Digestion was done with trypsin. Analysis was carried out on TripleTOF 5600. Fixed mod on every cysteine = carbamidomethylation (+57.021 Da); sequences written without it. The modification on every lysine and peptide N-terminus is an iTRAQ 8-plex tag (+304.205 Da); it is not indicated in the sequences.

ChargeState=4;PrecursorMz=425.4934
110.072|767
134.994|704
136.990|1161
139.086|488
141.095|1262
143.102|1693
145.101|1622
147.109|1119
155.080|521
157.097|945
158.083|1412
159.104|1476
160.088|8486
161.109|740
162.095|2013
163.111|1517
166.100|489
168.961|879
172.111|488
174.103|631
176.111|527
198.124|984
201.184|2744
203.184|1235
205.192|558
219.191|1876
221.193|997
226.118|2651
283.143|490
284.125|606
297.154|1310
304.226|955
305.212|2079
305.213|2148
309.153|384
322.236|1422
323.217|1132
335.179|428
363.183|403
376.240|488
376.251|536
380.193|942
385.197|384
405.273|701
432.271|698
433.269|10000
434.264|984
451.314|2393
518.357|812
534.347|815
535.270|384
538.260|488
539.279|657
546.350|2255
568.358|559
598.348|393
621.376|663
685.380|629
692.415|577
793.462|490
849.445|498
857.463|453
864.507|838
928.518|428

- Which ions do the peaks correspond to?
  297.154 int. PQA; 305.212 intact tag; 405.273 a(1); 433.269 b(1); 451.314 y(1); 518.357 a(2); 534.347 y(2)-64; 546.350 b(2); 598.348 y(2); 685.380 y(3); 692.415 y(4)-64; 793.462 y(5)-64; 857.463 y(5); 864.507 y(6)-64

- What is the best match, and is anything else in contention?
  QIPQATASM[Oxidation]K
Estimated confidence: secure, 99%

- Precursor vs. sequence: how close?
  Against the calculated m/z of 425.4972, the error is -8.9 ppm.

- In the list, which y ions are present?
  y1, y2, y3 and y5.

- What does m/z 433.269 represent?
  m/z 433.269 represents b(1), namely the first residue (Q), charge 1+.

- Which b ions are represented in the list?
  b1 and b2.